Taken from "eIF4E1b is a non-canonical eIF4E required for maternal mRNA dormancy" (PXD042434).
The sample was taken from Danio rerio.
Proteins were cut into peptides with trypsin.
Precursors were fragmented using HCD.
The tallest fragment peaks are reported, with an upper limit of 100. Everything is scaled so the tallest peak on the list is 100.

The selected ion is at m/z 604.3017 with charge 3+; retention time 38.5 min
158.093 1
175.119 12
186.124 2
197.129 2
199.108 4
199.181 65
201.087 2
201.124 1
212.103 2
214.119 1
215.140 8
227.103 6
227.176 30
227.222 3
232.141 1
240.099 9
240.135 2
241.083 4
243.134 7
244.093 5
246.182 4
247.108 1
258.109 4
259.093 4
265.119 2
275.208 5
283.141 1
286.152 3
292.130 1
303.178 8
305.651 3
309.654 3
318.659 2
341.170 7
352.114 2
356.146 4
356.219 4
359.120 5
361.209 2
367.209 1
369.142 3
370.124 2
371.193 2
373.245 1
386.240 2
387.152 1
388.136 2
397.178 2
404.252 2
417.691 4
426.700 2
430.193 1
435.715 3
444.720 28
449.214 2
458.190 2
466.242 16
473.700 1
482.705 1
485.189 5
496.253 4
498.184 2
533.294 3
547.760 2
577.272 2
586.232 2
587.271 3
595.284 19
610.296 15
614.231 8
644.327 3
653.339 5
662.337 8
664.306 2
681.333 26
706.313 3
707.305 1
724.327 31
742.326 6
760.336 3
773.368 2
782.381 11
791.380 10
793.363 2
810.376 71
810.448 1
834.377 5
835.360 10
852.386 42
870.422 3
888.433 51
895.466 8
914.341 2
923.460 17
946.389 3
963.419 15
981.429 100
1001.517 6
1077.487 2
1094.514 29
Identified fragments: 275.21 y2, 305.65 b5++, 341.17 b6++, 356.15 int PEE, 367.21 b3, 370.12 int EEE-H2O, 386.24 y3-H2O, 388.14 int EEE, 397.18 b7-NH3++, 404.25 y3, 435.72 y7-H2O++, 444.72 y7++, 485.19 int PEEE, 496.25 b4, 533.29 y4, 610.30 b5, 614.23 int PEEEE, 644.33 y5-H2O, 653.34 a6, 662.34 y5, 664.31 b6-NH3, 681.33 b6, 742.33 int PEEEEK, 760.34 b13-NH3++, 773.37 y6-H2O, 782.38 a7, 791.38 y6, 810.38 b7, 870.42 y7-H2O, 888.43 y7, 895.47 a8, 923.46 b8, 1001.52 y8
Match: [-17.0265]-QRVENAELPEEEEKK - 0.99
Mods: cyclisation to pyroglutamate on the N-terminus | Calculated mass: 1809.8745 Da | Precursor mass error: +4.9 ppm | Share of listed intensity explained: 38% | Species: Danio rerio | Measured neutral mass: 1809.883 Da | Order taken from the database: Q1-V3